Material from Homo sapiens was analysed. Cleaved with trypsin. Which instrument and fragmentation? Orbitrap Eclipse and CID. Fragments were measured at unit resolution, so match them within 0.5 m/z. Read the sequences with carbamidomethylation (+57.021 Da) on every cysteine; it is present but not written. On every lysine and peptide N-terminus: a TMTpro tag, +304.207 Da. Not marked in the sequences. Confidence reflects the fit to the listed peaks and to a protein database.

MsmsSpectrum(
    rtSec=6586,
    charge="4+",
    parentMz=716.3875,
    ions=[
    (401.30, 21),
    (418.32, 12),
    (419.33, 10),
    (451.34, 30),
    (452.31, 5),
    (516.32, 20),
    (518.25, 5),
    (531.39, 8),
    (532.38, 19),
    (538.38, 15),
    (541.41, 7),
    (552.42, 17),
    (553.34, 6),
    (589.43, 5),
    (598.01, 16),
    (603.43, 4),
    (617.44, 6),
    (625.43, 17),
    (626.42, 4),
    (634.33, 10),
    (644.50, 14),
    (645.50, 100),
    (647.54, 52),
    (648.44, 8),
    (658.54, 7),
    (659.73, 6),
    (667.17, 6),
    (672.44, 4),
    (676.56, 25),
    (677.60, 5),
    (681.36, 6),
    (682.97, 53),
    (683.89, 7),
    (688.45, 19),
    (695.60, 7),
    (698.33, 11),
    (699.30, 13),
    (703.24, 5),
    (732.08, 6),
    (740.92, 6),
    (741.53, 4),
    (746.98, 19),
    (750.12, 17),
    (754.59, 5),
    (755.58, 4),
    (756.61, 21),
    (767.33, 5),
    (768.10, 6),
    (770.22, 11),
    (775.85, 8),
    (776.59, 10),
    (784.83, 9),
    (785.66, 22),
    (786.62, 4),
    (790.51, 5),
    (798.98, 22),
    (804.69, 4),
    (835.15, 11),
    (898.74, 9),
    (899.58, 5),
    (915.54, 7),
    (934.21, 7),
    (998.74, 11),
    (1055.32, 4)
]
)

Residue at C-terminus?
Lysine, i.e. K.

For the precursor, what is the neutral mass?
(m/z − 1.00728) × 4 = 2861.521 Da.

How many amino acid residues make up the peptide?
The peptide is 21 residues long.

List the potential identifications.
AALTEMCLVAFGNLAELESSK, 99%

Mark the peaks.
y1: 451.34
y1 iso1: 452.31
a3: 532.38
y2: 538.38
y3: 625.43
y3 iso1: 626.42
b9²⁺: 647.54
y10²⁺: 676.56
b10²⁺: 682.97
y11²⁺: 750.12
y4: 754.59
b11²⁺: 756.61
b12²⁺: 784.83
y12²⁺: 785.66
b5: 790.51
y13²⁺: 835.15
b14²⁺: 898.74
b16²⁺: 998.74

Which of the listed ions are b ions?
b5, b9, b10, b11, b12, b14 and b16.

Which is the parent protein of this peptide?
Rap1 GTPase-GDP dissociation stimulator 1 (RAP1GDS1, P52306), residues 196 to 216.

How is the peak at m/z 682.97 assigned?
The ion at m/z 682.97 is b10²⁺, corresponding to the first 10 residues (AALTEMCLVA), charge 2+.

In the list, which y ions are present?
y1, y2, y3, y4, y10, y11, y12 and y13.